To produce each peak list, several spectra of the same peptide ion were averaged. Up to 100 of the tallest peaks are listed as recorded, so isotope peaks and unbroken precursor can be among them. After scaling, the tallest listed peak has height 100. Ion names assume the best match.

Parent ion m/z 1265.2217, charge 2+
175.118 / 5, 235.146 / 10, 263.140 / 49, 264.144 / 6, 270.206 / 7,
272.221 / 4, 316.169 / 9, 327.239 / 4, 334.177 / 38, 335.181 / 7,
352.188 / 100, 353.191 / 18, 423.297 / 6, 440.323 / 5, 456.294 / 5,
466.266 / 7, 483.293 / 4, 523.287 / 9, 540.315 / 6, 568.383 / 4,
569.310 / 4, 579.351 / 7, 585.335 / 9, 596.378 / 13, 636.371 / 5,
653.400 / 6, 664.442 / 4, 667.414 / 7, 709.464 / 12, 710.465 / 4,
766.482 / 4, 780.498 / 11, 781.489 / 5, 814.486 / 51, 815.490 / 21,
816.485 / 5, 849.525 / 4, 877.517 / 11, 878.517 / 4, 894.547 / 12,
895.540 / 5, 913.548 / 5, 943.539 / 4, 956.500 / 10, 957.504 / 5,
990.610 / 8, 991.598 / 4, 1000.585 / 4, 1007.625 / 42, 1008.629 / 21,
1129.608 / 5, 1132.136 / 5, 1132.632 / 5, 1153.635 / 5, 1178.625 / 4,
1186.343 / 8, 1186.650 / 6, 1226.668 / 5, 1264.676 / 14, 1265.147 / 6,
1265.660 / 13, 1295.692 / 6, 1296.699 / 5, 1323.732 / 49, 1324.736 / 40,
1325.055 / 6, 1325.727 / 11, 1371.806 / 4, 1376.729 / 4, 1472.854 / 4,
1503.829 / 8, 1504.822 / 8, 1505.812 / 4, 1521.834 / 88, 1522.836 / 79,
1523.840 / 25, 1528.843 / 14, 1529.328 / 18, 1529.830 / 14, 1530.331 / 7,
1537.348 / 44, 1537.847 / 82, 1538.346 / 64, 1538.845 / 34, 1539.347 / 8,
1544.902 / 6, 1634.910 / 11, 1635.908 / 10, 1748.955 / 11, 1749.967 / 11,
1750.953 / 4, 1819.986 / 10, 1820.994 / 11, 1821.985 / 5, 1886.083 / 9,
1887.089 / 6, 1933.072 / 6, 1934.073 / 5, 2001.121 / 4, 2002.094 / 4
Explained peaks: a6 568.383, int(PINML) 569.310, b6-17 579.351, b6 596.378, b7 709.464, b7 13C 710.465, b8 780.498, b8 13C 781.489, y7 814.486, y7 13C 815.490, y7 13C2 816.485, b9-18 877.517, b9-18 13C 878.517, b9 895.540, y8 913.548, b10-18 990.610, b10-17 991.598, y9 1000.585, y10 1129.608, y11 1226.668, y12 1323.732, y12 13C 1324.736, y12 13C2 1325.727, y14-18 1503.829, y14-17 1504.822, y14-17 13C 1505.812, y14 1521.834, y14 13C 1522.836, y14 13C2 1523.840, y15 1634.910, y15 13C 1635.908
ID: AGLLLQLAN(deam)LPTPPESVPINMLVK
Probability correct: 98%
Modified residues: deamidation on N9
Formula: C116H197N27O33S
Calculated monoisotopic mass: 2528.4288 Da
Share of listed intensity explained: 37%
Bond coverage: 11 of 23
Protein's organism: Escherichia coli
Residues whose order the peaks leave open: A1-Q6, P11-T12, P18-K24

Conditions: The sample was obtained from Escherichia coli. MS2 fragmentation method: HCD.